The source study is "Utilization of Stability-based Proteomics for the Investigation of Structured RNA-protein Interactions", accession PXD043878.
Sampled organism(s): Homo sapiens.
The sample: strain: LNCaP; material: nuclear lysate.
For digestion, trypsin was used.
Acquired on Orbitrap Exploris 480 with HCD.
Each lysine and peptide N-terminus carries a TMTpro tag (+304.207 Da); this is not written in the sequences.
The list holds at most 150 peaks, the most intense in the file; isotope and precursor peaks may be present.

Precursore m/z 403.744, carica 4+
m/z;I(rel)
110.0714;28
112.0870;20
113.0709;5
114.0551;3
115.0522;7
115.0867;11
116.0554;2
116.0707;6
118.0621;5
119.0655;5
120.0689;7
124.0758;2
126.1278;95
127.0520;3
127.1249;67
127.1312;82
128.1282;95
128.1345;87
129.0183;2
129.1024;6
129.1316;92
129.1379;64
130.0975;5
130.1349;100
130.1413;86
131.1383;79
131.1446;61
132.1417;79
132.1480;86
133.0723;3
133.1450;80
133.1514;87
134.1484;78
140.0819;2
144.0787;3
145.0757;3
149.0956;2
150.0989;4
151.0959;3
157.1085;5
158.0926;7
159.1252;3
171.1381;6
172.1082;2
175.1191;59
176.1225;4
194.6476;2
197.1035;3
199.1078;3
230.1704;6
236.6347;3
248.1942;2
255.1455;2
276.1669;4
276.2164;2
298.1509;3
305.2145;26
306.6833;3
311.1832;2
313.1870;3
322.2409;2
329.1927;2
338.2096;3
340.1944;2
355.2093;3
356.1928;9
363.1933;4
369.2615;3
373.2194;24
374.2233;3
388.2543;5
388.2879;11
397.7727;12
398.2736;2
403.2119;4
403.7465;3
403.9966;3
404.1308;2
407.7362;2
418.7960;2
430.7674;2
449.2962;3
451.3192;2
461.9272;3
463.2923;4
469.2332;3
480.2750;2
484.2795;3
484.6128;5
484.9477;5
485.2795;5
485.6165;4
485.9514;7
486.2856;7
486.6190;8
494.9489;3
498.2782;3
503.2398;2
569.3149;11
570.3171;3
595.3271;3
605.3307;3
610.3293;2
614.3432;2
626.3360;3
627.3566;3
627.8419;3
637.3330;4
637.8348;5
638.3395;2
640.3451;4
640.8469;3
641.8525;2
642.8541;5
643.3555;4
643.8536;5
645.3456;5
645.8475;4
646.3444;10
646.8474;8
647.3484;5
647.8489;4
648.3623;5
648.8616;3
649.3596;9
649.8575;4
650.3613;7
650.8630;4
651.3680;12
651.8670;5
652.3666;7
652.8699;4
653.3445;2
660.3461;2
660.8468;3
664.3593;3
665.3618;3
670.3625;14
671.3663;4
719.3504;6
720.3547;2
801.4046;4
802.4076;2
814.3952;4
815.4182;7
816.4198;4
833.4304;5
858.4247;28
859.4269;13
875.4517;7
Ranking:
1. KGMTGRPTR 99%
Modified residues: only the fixed ones | Theoretical neutral mass: 1610.9536 Da | Backbone bonds with an ion: 6 of 8 | Taxon: Homo sapiens | Observed mass: 1610.947 Da
Peaks accounted for: imm(R-NH3) = 112.09, reporter ion = 126.13, reporter ion = 127.12, reporter ion = 127.13, reporter ion = 128.13, reporter ion = 128.13, reporter ion = 129.13, reporter ion = 129.14, reporter ion = 130.13, reporter ion = 130.14, reporter ion = 131.14, reporter ion = 131.14, reporter ion = 132.14, reporter ion = 132.15, reporter ion = 133.15, reporter ion = 133.15, reporter ion = 134.15, y1-H2O = 157.11, y1-NH3 = 158.09, y1 = 175.12, y1 iso1 = 176.12, y2 = 276.17, cleaved tag = 305.21, int(GRP) = 311.18, y3-H2O = 355.21, y3-NH3 = 356.19, b1++ = 369.26, y3 = 373.22, y3 iso1 = 374.22, b2++ = 397.77, b2++ iso1 = 398.27, p++++ = 403.75, p++++ iso1 = 404.00, b3++ = 463.29, y5-NH3 = 569.31, y5-NH3 iso1 = 570.32, y6-NH3 = 670.36, y6-NH3 iso1 = 671.37, y7-NH3 = 801.40, y7-NH3 iso1 = 802.41, y8-NH3 = 858.42, y8-NH3 iso1 = 859.43, y8 = 875.45